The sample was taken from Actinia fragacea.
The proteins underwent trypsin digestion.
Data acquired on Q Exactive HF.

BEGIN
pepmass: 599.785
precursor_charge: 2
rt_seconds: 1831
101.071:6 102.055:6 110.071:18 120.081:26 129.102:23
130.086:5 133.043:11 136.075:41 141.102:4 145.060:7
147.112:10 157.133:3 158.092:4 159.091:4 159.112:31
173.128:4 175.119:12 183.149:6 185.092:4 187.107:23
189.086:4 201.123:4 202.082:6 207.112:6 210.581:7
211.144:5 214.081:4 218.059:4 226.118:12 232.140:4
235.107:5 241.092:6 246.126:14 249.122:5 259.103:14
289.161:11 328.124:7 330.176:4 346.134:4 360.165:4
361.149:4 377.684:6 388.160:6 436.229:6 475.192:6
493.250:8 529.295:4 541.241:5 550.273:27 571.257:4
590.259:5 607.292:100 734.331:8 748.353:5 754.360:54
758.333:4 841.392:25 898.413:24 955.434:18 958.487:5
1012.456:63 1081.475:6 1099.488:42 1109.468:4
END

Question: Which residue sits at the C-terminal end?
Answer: It is arginine (R).

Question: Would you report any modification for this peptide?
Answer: None.

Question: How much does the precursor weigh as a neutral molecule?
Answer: The calculation (m/z − 1.00728) × 2 returns 1197.555 Da.

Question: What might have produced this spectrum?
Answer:
1. VSGGGSFGGGFGGR - 99%

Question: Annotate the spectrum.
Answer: y_1 = 175.119, y_2 = 232.140, y_3 = 289.161, y_4 = 436.229, y_5 = 493.250, y_6 = 550.273, y_7 = 607.292, y_8 = 754.360, y_8++ = 377.684, y_9 = 841.392, y_10 = 898.413, y_11 = 955.434, y_12 = 1012.456, y_13 = 1099.488, b_2 = 187.107, y_1-NH3 = 158.092, y_13-H2O = 1081.475, y_13-H2O++ = 541.241, b_3-H2O = 226.118, a_2 = 159.112, internal-SG = 145.060, internal-SGG = 202.082, internal-SF-CO = 207.112, internal-SF = 235.107, internal-SGGG = 259.103, Imm-F = 120.081

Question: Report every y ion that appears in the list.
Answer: y1, y2, y3, y4, y5, y6, y7, y8, y9, y10, y11, y12 and y13.

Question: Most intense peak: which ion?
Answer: The peak at m/z 607.292 comes from y_7, that is, the last 7 residues (GGGFGGR), charge 1+.

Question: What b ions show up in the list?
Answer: b2.